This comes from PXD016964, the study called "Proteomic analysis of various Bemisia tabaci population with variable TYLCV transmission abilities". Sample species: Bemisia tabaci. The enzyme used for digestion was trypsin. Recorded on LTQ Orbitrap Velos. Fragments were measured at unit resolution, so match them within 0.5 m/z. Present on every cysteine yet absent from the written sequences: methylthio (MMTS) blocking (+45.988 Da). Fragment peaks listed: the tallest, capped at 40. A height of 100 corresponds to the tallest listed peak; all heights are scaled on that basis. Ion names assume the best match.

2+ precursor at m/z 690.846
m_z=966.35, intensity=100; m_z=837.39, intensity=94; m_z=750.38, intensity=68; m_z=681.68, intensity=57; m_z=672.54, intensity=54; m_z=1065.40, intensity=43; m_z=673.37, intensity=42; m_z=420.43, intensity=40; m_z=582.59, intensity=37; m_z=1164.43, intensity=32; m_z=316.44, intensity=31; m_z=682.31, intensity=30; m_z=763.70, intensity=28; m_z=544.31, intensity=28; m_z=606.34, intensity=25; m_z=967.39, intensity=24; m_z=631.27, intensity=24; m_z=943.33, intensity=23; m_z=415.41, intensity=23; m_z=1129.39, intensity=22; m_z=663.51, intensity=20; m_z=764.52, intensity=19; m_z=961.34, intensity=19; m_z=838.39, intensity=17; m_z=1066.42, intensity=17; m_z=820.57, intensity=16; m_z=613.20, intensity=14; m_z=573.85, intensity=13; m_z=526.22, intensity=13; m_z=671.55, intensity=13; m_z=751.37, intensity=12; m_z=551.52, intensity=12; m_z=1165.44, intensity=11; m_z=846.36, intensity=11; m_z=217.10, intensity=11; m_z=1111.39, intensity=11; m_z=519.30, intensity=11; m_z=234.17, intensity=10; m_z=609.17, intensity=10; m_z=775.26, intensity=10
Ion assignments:
966.35 → y10
837.39 → y9
750.38 → y8
681.68 → prec-H2O++
1065.40 → y11
420.43 → y4
582.59 → y12++
1164.43 → y12
544.31 → b5
606.34 → y6
967.39 → y10 isotope
631.27 → b6
943.33 → b10-H2O
415.41 → b4
1129.39 → b12-H2O
961.34 → b10
838.39 → y9 isotope
1066.42 → y11 isotope
613.20 → b6-H2O
526.22 → b5-H2O
751.37 → y8 isotope
1165.44 → y12 isotope
217.10 → b2
519.30 → y5
234.17 → y2
775.26 → b8
Proposed peptide: SEVVESGSSVSVSK
ID confidence: near certain, 99%
Alternative assignments: none
PTMs: none
Protein's organism: Bemisia tabaci
Order not shown by the fragments: S1-E2, G7-S8, S11-V12, S13-K14